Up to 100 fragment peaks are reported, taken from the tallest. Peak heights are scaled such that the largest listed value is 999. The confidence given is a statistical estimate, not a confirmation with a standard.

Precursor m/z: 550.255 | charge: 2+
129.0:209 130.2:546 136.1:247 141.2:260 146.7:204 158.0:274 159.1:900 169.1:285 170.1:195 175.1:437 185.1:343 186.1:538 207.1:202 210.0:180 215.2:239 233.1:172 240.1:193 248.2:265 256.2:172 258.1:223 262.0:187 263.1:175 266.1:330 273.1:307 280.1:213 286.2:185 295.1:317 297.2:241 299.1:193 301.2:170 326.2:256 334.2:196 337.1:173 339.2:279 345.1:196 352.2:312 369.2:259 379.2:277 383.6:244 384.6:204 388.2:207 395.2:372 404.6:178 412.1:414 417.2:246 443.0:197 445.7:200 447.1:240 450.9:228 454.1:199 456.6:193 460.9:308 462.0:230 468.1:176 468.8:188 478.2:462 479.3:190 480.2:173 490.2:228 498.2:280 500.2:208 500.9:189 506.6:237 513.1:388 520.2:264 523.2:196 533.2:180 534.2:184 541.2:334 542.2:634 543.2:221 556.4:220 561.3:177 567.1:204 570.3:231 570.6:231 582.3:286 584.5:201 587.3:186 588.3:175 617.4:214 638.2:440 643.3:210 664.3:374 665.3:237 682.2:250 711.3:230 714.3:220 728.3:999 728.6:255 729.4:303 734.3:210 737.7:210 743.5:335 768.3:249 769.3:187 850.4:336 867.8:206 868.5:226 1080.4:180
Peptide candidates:
1) ANWWM[Oxidation]FTK 0.99
Formula: C53H70N12O12S
Bond coverage: 5 of 7
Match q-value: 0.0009
Protein match: Flavin-dependent dehydrogenase (Tery_1762, Q114Q2)
Protein positions: 572-579
Observed mass: 1098.495 Da
Order taken from the database: A1-N2, T7-K8
Annotation:
m/z 129.0: y1-H2O
m/z 158.0: a2
m/z 159.1: imm. W
m/z 169.1: b2-NH3
m/z 186.1: b2
m/z 248.2: y2
m/z 395.2: y3
m/z 541.2: parent-H2O^2+
m/z 542.2: y4
m/z 543.2: y4 M+1
m/z 728.3: y5

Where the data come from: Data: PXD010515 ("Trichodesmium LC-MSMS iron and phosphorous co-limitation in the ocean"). The specimen is from Trichodesmium erythraeum IMS101. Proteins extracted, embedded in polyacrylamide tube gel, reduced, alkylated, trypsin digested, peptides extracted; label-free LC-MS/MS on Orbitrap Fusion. The sample: strain: IMS101. Enzymatic digestion was performed using trypsin. Analysis was carried out on Orbitrap Fusion. Fragment tolerance: 0.5 m/z.